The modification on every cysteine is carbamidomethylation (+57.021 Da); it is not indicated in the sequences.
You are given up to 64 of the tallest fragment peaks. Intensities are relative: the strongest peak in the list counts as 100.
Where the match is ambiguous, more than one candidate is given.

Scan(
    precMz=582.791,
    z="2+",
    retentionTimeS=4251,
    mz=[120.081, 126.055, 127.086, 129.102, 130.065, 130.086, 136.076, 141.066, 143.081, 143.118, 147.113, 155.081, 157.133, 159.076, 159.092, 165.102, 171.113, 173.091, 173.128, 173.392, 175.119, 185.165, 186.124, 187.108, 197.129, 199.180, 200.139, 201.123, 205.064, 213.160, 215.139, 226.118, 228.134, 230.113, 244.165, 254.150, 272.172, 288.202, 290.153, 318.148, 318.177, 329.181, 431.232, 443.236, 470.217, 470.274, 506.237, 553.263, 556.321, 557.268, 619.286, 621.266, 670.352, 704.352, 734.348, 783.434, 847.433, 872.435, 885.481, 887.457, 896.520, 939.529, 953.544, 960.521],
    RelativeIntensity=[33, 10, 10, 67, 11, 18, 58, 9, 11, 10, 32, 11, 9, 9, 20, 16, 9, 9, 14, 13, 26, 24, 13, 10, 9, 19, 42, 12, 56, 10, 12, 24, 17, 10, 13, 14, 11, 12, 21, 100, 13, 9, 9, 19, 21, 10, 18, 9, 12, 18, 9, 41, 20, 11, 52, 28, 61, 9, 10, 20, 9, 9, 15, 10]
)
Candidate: M(+15.99)GLILDM(+15.99)SPR
Conf.: low, 50%
Close rivals: M(+15.99)GLLLDM(+15.99)SPR [low, 50%]
Mass alone cannot separate the I and L versions.
Fragment annotation, assuming the first: {"141.066": "b2-CH4SO", "175.119": "y1", "205.064": "b2", "254.150": "b3-CH4SO", "272.172": "y2", "290.153": "a3", "318.148": "b3", "431.232": "b4", "506.237": "y4", "557.268": "y5-CH4SO", "621.266": "y5", "670.352": "y6-CH4SO", "734.348": "y6", "783.434": "y7-CH4SO", "847.433": "y7", "896.520": "y8-CH4SO", "953.544": "y9-CH4SO", "960.521": "y8"}

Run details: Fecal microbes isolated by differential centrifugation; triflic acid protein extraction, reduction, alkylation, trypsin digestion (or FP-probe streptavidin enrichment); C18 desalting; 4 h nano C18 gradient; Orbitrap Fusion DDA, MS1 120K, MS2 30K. The sample: organism: human gut microbiota; material: fecal microbes (stool). Digestion: trypsin. Measured on Orbitrap Fusion (HCD).